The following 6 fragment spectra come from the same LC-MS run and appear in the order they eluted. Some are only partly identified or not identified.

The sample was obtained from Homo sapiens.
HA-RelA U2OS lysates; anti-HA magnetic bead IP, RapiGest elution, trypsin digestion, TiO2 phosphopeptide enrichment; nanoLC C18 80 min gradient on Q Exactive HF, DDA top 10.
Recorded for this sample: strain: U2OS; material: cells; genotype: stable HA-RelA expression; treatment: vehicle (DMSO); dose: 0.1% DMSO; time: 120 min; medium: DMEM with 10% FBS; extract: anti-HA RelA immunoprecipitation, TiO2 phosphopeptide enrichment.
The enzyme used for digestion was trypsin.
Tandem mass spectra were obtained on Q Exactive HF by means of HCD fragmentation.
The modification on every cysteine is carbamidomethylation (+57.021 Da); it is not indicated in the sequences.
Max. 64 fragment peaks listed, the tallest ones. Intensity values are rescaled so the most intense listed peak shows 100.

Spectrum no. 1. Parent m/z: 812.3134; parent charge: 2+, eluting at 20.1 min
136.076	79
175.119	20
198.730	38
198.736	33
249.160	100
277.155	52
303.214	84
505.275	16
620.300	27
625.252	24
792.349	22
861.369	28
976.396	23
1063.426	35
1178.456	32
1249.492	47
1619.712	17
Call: LYADSDS[Phospho]GDDSDKR [98%]
Formula: C61H95N18O32P | Intensity explained: 87%
Peak assignments: 249.160: a2, 303.214: y2, 136.076: imm. Y, 277.155: b2, 1249.492: y12-H3PO4, 1063.426: y10-H3PO4, 1178.456: y11-H3PO4, 861.369: y8-H3PO4, 620.300: y5, 625.252: y12-H3PO4++, 976.396: y9-H3PO4, 792.349: y7, 175.119: y1, 505.275: y4

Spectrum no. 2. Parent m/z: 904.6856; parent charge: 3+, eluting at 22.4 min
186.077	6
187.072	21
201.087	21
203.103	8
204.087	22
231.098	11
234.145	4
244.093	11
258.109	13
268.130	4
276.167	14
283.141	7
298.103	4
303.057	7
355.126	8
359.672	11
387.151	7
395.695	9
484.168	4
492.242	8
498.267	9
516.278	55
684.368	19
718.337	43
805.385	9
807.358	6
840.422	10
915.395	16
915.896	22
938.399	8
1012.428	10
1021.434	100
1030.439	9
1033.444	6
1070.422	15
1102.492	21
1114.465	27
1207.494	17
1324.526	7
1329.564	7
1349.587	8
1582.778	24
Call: AEGEGEPDSEREPES[Phospho]EGEPESETR [85%]; else AEGEGEPDS[Phospho]EREPESEGEPESETR [5%]
Formula: C103H159N30O54P | Intensity explained: 58%
Peak assignments (first sequence): 1021.434: y18-H3PO4++, 718.337: y6, 1114.465: y20-H3PO4++, 915.896: y16-H3PO4++ iso1, 187.072: int(EG), 201.087: b2, 1207.494: y22-H3PO4++, 915.395: y16-H3PO4++, 1070.422: y18++, 276.167: y2, 258.109: b3, 231.098: int(ET), 244.093: int(GEG), 359.672: y6++, 492.242: y4, 203.103: int(ET-CO), 387.151: b4, 1033.444: y9, 807.358: y14-H3PO4++

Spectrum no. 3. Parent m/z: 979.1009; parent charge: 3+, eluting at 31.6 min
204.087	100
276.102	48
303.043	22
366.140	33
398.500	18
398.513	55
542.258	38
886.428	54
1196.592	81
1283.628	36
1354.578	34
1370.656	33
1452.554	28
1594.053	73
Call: TPTGNAPS[Phospho]SESDIDISSPNVSHDESIAK [20%]; else TPTGNAPSS[Phospho]ESDIDISSPNVSHDESIAK [20%]; else TPTGNAPSSES[Phospho]DIDISSPNVSHDESIAK [20%]
Peak assignments (first sequence): 1196.592: y11, 886.428: y8, 542.258: b6, 1283.628: y12, 1354.578: b14-H3PO4, 1370.656: y13, 1452.554: b14

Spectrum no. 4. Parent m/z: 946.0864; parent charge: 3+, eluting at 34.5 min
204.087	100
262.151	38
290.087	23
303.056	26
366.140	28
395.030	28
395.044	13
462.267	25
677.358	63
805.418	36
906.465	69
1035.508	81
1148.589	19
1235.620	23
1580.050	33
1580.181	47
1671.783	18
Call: SQSSEGVSSLSSS[Phospho]PSNSLETQSQSLSR [25%]; else S[Phospho]QSSEGVSSLSSSPSNSLETQSQSLSR [10%]; else SQSS[Phospho]EGVSSLSSSPSNSLETQSQSLSR [10%]; else SQS[Phospho]SEGVSSLSSSPSNSLETQSQSLSR [10%]
Peak assignments (first sequence): 1035.508: y9, 906.465: y8, 677.358: y6, 262.151: y2, 805.418: y7, 462.267: y4, 1235.620: y11, 1148.589: y10

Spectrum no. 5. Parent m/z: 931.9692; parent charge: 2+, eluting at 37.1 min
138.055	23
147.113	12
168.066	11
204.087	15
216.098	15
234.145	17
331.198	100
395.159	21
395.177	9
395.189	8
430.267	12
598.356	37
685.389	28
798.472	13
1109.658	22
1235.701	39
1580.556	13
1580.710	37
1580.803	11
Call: GGTSQVGS[Phospho]PTLLSPAVPSK [99%]
Formula: C77H132N21O30P | Intensity explained: 67%
Peak assignments: 331.198: y3, 1235.701: y13-H3PO4, 598.356: y6, 685.389: y7, 1109.658: y11, 234.145: y2, 216.098: b3, 798.472: y8, 430.267: y4, 147.113: y1

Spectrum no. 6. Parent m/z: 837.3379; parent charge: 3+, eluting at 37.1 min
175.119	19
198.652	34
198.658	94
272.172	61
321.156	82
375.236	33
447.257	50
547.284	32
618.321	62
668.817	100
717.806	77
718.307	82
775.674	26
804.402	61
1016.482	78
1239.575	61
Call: MGAQQDDGSDAPPGS[Phospho]PDWAGDVTR [90%]
Formula: C99H149N30O43PS | Intensity explained: 64%
Peak assignments: 668.817: y13-H3PO4++, 718.307: y13++ iso1, 1016.482: y9, 717.806: y13++, 618.321: y6, 804.402: y7, 1239.575: y12-H3PO4, 375.236: y3, 547.284: y5, 175.119: y1